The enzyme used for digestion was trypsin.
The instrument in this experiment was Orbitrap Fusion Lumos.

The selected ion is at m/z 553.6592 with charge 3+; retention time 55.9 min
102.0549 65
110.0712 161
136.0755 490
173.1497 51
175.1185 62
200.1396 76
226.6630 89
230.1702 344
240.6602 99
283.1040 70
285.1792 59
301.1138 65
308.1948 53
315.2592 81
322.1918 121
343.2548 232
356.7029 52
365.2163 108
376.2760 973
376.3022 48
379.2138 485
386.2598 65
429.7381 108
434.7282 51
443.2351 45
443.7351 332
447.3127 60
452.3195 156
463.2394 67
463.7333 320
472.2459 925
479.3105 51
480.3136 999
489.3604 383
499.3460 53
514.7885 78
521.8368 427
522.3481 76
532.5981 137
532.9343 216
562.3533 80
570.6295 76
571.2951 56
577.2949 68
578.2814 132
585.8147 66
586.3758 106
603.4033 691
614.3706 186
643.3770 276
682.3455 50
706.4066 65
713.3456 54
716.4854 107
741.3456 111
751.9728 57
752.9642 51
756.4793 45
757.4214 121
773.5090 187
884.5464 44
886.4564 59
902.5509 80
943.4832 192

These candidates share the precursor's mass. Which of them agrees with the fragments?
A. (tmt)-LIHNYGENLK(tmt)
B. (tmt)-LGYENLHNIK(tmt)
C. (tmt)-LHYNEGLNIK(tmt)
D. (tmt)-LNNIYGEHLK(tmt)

The answer is C. b and y ion matches: 5 for A, 5 for B, 18 for C and 4 for D.

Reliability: 99%
Annotation:
* 102.0549 = imm. E
* 110.0712 = imm. H
* 136.0755 = imm. Y
* 230.1702 = intact tag
* 240.6602 = b2(2+)
* 283.1040 = int(NEG-H2O)
* 301.1138 = int(NEG)
* 315.2592 = a1
* 322.1918 = b3(2+)
* 343.2548 = b1
* 376.2760 = y1
* 379.2138 = b4(2+)
* 434.7282 = b5-H2O(2+)
* 443.7351 = b5(2+)
* 452.3195 = a2
* 463.2394 = b6-H2O(2+)
* 463.7333 = b6-NH3(2+)
* 472.2459 = b6(2+)
* 480.3136 = b2
* 489.3604 = y2
* 577.2949 = b8-NH3(2+)
* 585.8147 = b8(2+)
* 586.3758 = y3-NH3
* 603.4033 = y3
* 643.3770 = b3
* 716.4854 = y4
* 756.4793 = y5-NH3
* 757.4214 = b4
* 773.5090 = y5
* 884.5464 = y6-H2O
* 886.4564 = b5
* 902.5509 = y6
* 943.4832 = b6